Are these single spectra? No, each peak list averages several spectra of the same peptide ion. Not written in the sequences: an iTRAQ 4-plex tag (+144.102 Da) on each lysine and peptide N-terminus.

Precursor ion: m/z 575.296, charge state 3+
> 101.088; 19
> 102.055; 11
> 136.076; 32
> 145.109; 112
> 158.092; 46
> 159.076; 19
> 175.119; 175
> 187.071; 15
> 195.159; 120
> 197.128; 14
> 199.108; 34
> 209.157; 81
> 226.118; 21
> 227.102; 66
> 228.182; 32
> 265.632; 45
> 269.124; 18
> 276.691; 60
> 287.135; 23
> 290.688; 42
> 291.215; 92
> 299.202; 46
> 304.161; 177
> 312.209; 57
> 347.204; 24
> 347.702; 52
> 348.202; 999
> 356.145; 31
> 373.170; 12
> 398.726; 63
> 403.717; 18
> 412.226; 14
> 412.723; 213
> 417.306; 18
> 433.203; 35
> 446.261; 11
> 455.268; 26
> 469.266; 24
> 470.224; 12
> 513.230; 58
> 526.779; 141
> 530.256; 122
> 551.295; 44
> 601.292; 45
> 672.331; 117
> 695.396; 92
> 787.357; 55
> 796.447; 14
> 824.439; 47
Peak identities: 175.119 is y1 +R | 304.161 is y2 +E | 433.203 is y3 +E | 530.256 is y4 +P | 265.632 is y4²⁺ | 601.292 is y5 +A | 672.331 is y6 +A | 787.357 is y7 +D | 417.306 is b1 +K | 209.157 is b1²⁺ | 290.688 is b2²⁺ +Y | 695.396 is b3 +D | 348.202 is b3²⁺ | 824.439 is b4 +E | 412.723 is b4²⁺ | 469.266 is b5²⁺ +I | 526.779 is b6²⁺ +D | 158.092 is y1-NH3 | 287.135 is y2-NH3 | 513.230 is y4-NH3 | 403.717 is b4-H2O²⁺ | 796.447 is a4 | 159.076 is int. DA-CO | 187.071 is int. DA | 199.108 is int. PE-CO | 227.102 is int. PE | 356.145 is int. PEE | 102.055 is immonium E | 136.076 is immonium Y | 145.109 is cleaved tag
Sequence: KYDEIDAAPEER
Confidence: high, 99%
PTMs: only the fixed ones
Molecular formula: C69[13C]6H118N18[15N]2O26
Backbone bonds with an ion: 11 of 11
Source protein: Elongation factor Tu, chloroplastic (TUFA, P17745)
Residues: 113-124
Protein's organism: Arabidopsis thaliana

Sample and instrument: Sample organism: Arabidopsis thaliana. Fragmentation | HCD.